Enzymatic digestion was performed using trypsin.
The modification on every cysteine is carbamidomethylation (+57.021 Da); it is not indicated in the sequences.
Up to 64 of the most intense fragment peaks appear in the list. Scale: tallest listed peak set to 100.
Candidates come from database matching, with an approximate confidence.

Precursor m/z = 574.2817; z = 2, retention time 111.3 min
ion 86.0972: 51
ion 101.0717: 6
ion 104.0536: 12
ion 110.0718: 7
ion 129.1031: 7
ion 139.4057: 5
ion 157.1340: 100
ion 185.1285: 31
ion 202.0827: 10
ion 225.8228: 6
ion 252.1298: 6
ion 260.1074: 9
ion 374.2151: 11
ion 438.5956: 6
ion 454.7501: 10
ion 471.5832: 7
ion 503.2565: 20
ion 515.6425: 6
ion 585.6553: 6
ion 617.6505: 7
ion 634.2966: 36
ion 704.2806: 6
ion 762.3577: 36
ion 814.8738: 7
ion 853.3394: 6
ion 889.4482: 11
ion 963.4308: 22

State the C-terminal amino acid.
R, arginine.

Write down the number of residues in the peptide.
Number of residues: 10.

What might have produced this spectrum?
ALSNQMEQAR
Probability correct: 99%

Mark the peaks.
imm L/I	86.10
imm Q	101.07
imm M	104.05
a2	157.13
b2	185.13
internal-SN	202.08
internal-QM	260.11
y3	374.22
y4	503.26
y5	634.30
y6	762.36
y8	963.43